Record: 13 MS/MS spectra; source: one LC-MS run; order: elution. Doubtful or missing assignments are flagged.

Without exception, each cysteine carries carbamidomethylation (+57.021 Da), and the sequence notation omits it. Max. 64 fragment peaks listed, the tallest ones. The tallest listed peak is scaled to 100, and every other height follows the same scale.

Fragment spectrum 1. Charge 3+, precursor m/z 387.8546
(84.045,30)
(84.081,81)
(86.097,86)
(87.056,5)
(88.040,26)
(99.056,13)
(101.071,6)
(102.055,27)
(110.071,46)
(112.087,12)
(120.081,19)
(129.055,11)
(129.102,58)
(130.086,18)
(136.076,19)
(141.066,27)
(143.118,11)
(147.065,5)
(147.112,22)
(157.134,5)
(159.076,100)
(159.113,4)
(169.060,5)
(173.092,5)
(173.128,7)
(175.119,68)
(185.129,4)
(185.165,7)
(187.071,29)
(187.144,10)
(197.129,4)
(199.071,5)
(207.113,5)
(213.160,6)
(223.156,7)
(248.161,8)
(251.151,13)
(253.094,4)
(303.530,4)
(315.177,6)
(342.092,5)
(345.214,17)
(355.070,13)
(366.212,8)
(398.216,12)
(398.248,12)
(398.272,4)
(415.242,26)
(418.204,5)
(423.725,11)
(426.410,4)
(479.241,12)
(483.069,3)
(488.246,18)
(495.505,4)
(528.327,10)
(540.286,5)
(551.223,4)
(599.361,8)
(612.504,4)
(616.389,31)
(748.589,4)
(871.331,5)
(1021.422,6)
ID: DAEDDALTRR
ID confidence: 0.99
Precursor error: -0.2 ppm
Annotated peaks: 84.05 is immonium E-H2O; 86.10 is immonium L/I; 88.04 is a1; 102.06 is immonium E; 112.09 is immonium R-NH3; 157.13 is internal-AL-CO; 159.08 is a2; 169.06 is b2-H2O; 175.12 is y1; 185.13 is internal-AL; 187.07 is b2; 366.21 is y6²⁺; 415.24 is y3-NH3; 423.73 is y7²⁺; 479.24 is y8-H2O²⁺; 488.25 is y8²⁺; 528.33 is y4-NH3; 599.36 is y5-NH3; 616.39 is y5

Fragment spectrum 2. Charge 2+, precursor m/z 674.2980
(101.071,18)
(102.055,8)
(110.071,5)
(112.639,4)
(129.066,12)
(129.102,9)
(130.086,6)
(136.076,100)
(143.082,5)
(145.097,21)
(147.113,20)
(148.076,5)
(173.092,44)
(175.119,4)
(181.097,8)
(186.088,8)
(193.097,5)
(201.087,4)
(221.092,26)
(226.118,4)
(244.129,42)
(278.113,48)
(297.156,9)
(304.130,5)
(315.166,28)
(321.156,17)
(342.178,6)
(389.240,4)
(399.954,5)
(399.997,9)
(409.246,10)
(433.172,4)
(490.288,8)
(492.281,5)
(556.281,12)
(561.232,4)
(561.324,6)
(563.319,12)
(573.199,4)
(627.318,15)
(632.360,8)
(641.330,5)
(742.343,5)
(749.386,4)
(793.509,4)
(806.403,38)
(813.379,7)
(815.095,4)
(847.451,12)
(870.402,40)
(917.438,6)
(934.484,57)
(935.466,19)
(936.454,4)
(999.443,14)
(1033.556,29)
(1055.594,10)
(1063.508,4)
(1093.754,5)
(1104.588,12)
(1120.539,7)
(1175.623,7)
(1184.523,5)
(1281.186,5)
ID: YGGAEGADAM(+15.99)YVK
ID confidence: 0.99
Precursor error: +0.1 ppm | Species: Schistosoma mansoni
Annotated peaks: 102.06 is immonium E; 129.10 is y1-H2O; 130.09 is y1-NH3; 136.08 is immonium Y; 147.11 is y1; 186.09 is internal-GGA; 193.10 is a2; 221.09 is b2; 278.11 is b3; 409.25 is y3; 492.28 is y4-CH4SO; 556.28 is y4; 563.32 is y5-CH4SO; 627.32 is y5; 742.34 is y6; 749.39 is y7-CH4SO; 806.40 is y8-CH4SO; 813.38 is y7; 870.40 is y8; 999.44 is y9; 1063.51 is y11-CH4SO; 1184.52 is y12
Another precursor seems to contribute: TAAAVSSQAATLEK (2+, m/z 674.36): 173.09 is b2; 244.13 is b3; 315.17 is b4; 389.24 is y3; 490.29 is y4; 561.32 is y5; 632.36 is y6; 847.45 is y8; 934.48 is y9; 1033.56 is y10; 1104.59 is y11; 1175.62 is y12

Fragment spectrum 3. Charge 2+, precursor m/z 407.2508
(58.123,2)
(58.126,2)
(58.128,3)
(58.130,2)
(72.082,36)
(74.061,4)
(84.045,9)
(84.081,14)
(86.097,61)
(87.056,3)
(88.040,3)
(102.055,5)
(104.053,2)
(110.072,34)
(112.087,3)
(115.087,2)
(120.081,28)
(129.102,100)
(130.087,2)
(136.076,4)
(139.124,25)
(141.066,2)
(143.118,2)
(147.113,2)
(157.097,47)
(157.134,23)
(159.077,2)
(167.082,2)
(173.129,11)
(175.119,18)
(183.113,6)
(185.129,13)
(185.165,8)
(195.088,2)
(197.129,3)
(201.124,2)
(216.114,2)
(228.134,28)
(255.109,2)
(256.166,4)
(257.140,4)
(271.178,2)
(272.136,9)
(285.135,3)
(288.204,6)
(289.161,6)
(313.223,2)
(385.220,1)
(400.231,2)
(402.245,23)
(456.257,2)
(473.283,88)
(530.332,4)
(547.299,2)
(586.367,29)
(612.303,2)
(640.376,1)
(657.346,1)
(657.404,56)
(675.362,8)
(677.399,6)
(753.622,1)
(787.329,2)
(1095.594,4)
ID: GVALAINR
ID confidence: 0.99
Precursor error: +0.3 ppm | Species: Schistosoma mansoni
Annotated peaks: 72.08 is immonium V; 86.10 is immonium L/I; 87.06 is immonium N; 112.09 is immonium R-NH3; 129.10 is a2; 157.10 is b2; 157.13 is internal-AL-CO; 175.12 is y1; 185.13 is internal-AL; 228.13 is b3; 256.17 is internal-ALA; 272.14 is y2-NH3; 289.16 is y2; 385.22 is y3-NH3; 402.25 is y3; 456.26 is y4-NH3; 473.28 is y4; 586.37 is y5; 640.38 is y6-NH3; 657.40 is y6

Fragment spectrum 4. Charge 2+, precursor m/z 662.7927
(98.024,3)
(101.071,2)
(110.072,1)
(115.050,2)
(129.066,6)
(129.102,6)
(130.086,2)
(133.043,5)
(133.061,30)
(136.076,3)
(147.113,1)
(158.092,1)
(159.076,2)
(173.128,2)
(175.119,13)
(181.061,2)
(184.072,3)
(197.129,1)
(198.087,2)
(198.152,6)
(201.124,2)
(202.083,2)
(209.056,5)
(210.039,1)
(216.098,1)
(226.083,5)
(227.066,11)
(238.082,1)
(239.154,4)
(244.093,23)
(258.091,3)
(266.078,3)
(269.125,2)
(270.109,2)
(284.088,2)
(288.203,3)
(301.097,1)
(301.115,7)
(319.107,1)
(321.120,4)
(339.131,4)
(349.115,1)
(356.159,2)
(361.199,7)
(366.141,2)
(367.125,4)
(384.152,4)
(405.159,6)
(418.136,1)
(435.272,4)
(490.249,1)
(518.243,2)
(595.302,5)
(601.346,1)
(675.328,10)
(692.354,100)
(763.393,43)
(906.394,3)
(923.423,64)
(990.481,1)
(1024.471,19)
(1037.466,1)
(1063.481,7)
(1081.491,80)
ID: DQGTCAPCFIR
ID confidence: 0.99
Precursor error: +0.6 ppm | Species: Schistosoma mansoni
Annotated peaks: 101.07 is immonium Q; 133.04 is immonium C(cam); 158.09 is y1-NH3; 159.08 is internal-GT; 175.12 is y1; 216.10 is a2; 226.08 is b2-H2O; 227.07 is b2-NH3; 244.09 is b2; 258.09 is internal-PC; 284.09 is b3-NH3; 288.20 is y2; 301.10 is internal-GTC-H2O; 301.12 is b3; 319.11 is internal-GTC; 384.15 is b4-H2O; 405.16 is internal-PCF; 435.27 is y3; 518.24 is internal-PCFI; 595.30 is y4; 675.33 is y5-NH3; 692.35 is y5; 763.39 is y6; 906.39 is y7-NH3; 923.42 is y7; 1024.47 is y8; 1063.48 is y9-H2O; 1081.49 is y9

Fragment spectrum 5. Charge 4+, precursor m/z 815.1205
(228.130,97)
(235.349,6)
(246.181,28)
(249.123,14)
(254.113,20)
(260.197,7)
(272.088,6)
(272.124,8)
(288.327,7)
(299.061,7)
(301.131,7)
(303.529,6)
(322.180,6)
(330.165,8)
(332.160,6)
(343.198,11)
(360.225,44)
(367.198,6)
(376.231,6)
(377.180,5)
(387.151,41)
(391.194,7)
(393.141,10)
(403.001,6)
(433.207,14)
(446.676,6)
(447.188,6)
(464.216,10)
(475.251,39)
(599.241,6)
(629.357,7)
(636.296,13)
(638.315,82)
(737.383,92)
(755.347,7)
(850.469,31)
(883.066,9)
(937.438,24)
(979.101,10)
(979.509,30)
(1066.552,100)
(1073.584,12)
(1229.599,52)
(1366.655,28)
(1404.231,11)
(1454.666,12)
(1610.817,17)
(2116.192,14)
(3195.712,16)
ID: INPSSDSCTTNTIDRNDHYSEIVYDNVK
ID confidence: 0.90
Precursor error: -1.5 ppm | Species: Schistosoma mansoni
Annotated peaks: 246.18 is y2; 254.11 is internal-PSS-H2O; 272.12 is internal-PSS; 301.13 is internal-HY; 330.17 is internal-TID; 343.20 is y3-NH3; 360.23 is y3; 387.15 is internal-PSSD; 393.14 is internal-YDN; 475.25 is y4; 638.32 is y5; 737.38 is y6; 850.47 is y7; 979.51 is y8; 1229.60 is y10; 1366.66 is y11

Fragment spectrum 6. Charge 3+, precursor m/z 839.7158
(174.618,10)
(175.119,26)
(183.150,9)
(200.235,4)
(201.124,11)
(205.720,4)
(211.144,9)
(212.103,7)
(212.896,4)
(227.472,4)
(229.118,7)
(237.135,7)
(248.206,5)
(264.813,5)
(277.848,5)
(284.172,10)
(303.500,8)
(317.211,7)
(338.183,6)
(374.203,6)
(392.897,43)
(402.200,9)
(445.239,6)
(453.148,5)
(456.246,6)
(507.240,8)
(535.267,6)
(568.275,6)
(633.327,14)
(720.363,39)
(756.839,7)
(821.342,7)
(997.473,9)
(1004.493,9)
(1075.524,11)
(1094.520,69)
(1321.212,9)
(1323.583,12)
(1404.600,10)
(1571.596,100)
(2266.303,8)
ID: SSNLVAACEYVNDPNYSVNSASR
ID confidence: 0.90
Precursor error: +0.7 ppm | Species: Schistosoma mansoni
Annotated peaks: 175.12 is y1; 374.20 is a4; 402.20 is b4; 633.33 is y6; 720.36 is y7; 997.47 is y9; 1094.52 is y10; 1323.58 is y12

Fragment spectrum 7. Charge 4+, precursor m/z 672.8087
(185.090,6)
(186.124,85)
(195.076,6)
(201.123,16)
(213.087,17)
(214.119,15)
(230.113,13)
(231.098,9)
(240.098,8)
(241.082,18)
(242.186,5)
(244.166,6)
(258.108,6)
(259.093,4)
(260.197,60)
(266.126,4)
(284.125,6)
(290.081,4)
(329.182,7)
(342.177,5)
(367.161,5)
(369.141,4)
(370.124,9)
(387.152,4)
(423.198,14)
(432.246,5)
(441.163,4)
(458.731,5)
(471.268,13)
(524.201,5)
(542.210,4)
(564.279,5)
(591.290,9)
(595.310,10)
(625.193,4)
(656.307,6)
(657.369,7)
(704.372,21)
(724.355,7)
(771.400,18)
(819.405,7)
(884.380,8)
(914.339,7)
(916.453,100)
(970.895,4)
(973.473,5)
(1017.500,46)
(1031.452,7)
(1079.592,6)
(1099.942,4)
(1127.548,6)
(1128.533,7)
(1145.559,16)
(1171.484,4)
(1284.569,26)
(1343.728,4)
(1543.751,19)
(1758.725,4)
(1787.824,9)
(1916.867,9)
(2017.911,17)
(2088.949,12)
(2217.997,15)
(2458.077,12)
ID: NVQEEATEEDIRDKFCEYGDIK
ID confidence: 0.99
Precursor error: +1.3 ppm | Species: Schistosoma mansoni
Annotated peaks: 186.12 is a2; 214.12 is b2; 242.19 is y2-H2O; 260.20 is y2; 342.18 is b3; 369.14 is internal-QEE-H2O; 387.15 is internal-QEE; 432.25 is y4; 595.31 is y5; 724.36 is y6; 884.38 is y7; 1031.45 is y8; 1543.75 is y12; 1787.82 is y14; 1916.87 is y15; 2017.91 is y16; 2088.95 is y17; 2218.00 is y18; 2458.08 is y20-NH3

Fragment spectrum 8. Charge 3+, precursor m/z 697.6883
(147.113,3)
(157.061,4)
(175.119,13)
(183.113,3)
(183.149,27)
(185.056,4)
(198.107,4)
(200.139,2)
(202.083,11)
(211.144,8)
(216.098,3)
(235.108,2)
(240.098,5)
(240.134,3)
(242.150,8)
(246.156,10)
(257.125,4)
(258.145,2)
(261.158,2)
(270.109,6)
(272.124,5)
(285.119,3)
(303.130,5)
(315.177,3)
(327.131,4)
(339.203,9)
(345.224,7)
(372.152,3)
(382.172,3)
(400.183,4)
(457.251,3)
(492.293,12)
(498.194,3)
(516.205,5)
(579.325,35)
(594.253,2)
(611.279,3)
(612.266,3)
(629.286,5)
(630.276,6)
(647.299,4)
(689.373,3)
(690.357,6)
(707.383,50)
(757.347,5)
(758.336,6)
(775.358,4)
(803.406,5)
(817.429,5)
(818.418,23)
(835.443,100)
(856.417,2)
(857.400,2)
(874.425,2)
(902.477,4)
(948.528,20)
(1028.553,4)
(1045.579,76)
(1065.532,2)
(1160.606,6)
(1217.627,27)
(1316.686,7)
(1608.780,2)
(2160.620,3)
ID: (-17.03)-QQSREFSLSNRVSPTIMK
ID confidence: 0.90
Precursor error: -7.1 ppm | Species: Schistosoma mansoni
Annotated peaks: 147.11 is y1; 240.10 is b2; 327.13 is b3; 492.29 is y4; 594.25 is b5-H2O; 612.27 is b5; 1028.55 is y9-NH3; 1045.58 is y9

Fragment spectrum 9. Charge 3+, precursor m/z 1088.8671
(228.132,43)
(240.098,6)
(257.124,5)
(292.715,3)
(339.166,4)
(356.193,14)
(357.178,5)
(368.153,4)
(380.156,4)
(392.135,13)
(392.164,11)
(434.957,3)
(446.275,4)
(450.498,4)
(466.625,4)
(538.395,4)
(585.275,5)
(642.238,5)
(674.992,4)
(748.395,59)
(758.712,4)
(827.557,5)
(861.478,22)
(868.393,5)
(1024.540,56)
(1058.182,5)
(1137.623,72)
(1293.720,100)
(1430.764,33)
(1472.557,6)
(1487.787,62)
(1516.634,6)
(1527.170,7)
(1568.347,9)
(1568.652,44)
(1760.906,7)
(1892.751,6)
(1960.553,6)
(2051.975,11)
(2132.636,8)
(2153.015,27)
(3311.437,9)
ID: VQQTGEQDLITCMCLGHGVIYIGSASGTLR
ID confidence: 0.90
Precursor error: +1.8 ppm | Species: Schistosoma mansoni
Annotated peaks: 228.13 is b2; 257.12 is internal-QQ; 339.17 is b3-NH3; 356.19 is b3; 357.18 is internal-QDL; 446.28 is y4; 748.40 is y8; 861.48 is y9; 868.39 is b8-H2O; 1024.54 is y10; 1137.62 is y11; 1293.72 is y13; 1430.76 is y14; 1487.79 is y15; 1760.91 is y17; 2051.98 is y19; 2153.02 is y20

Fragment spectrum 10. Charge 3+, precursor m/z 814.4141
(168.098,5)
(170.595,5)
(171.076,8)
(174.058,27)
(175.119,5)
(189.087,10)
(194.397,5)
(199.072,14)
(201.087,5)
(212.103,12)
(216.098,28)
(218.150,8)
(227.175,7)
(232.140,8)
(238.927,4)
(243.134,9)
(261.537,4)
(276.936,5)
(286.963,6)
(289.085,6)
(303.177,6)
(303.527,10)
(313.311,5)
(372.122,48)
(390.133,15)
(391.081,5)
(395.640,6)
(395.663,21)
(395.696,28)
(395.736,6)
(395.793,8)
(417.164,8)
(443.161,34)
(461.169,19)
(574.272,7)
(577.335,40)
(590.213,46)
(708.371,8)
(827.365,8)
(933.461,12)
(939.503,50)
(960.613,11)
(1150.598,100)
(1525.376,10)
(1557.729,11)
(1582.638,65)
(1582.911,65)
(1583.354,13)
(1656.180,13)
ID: (+42.01)-MDTAEILLSQFPNPQHPYVAK
ID confidence: 0.90
Precursor error: +4.4 ppm | Species: Schistosoma mansoni
Annotated peaks: 174.06 is b1; 201.09 is internal-AE; 212.10 is internal-PN; 216.10 is internal-SQ; 218.15 is y2; 227.18 is internal-IL; 243.13 is internal-EI; 289.09 is b2; 372.12 is b3-H2O; 390.13 is b3; 417.16 is internal-DTAE; 443.16 is b4-H2O; 461.17 is b4; 574.27 is internal-PNPQH; 577.34 is y5; 590.21 is b5; 939.50 is y8; 1150.60 is y10

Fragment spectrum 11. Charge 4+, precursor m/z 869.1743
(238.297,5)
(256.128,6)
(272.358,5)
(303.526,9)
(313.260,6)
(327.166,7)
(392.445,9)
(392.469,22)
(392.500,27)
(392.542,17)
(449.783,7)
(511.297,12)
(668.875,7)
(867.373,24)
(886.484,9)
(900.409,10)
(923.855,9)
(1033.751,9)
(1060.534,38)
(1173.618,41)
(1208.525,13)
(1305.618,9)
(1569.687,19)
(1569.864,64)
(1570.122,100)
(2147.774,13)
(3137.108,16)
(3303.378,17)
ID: LAMQEFM(+15.99)ILPTGASSFTEAMQIGTEVYHNLK
ID confidence: 0.30
Competing matches: LAM(+15.99)QEFMILPTGASSFTEAMQIGTEVYHNLK 0.30
Annotated peaks, assuming the first: 256.13 is internal-PTG; 327.17 is internal-PTGA; 511.30 is y4; 867.37 is b7; 1060.53 is y9; 1173.62 is y10

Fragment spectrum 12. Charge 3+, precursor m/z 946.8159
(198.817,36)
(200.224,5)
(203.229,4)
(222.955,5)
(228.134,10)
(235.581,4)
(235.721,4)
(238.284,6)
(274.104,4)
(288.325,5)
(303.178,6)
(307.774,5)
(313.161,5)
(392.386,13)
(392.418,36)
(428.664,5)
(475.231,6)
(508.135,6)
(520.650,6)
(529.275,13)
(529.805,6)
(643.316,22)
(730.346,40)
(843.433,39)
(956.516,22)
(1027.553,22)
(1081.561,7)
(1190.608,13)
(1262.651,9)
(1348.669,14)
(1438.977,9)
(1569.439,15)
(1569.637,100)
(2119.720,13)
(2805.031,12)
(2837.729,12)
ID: ITSSASDAVAAFGQIASAYAILSNPEQR
ID confidence: 0.90
Precursor error: +2.2 ppm
Annotated peaks: 274.10 is internal-ASD; 303.18 is y2; 313.16 is y5-H2O²⁺; 529.28 is y4; 643.32 is y5; 730.35 is y6; 843.43 is y7; 956.52 is y8; 1027.55 is y9; 1190.61 is y10; 1348.67 is y12

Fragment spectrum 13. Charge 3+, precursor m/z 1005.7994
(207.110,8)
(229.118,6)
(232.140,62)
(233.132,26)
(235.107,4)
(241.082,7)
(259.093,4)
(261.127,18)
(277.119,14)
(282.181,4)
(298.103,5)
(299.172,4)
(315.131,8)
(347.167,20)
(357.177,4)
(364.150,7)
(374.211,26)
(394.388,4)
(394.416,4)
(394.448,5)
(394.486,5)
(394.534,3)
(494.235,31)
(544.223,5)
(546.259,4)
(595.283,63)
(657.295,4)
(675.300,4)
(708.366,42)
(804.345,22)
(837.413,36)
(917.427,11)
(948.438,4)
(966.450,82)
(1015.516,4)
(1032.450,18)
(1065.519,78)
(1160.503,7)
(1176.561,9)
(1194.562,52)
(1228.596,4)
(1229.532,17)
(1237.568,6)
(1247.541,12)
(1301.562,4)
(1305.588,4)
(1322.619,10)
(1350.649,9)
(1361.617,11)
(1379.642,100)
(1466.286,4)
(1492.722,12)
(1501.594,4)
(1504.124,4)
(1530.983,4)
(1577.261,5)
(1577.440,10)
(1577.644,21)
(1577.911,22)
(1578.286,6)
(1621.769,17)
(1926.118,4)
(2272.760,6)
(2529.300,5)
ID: M(+15.99)IIGDEELDQSFELGQEVEELTFDGR
ID confidence: 0.99
Precursor error: +2.0 ppm
Annotated peaks: 229.12 is internal-LD; 232.14 is y2; 233.13 is a2; 235.11 is internal-SF; 241.08 is internal-EE-H2O; 259.09 is internal-EE; 261.13 is b2; 277.12 is internal-FE; 299.17 is internal-LGQ; 315.13 is internal-GQE; 347.17 is y3; 357.18 is internal-LDQ; 364.15 is internal-SFE; 374.21 is b3; 494.24 is y4; 546.26 is b5; 595.28 is y5; 657.30 is b6-H2O; 675.30 is b6; 708.37 is y6; 804.35 is b7; 837.41 is y7; 917.43 is b8; 948.44 is y8-H2O; 966.45 is y8; 1032.45 is b9; 1065.52 is y9; 1160.50 is b10; 1176.56 is y10-H2O; 1194.56 is y10; 1229.53 is b11-H2O; 1247.54 is b11; 1305.59 is y11-NH3; 1322.62 is y11; 1379.64 is y12; 1492.72 is y13; 1621.77 is y14

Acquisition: Derived from Schistosoma mansoni. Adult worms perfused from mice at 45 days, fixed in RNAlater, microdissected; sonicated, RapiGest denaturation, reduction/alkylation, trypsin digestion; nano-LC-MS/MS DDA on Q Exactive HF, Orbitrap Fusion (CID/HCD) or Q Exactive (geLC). Recorded for this sample: material: esophageal fragment; time: adult, 45 days after mouse infection. The digestion used trypsin.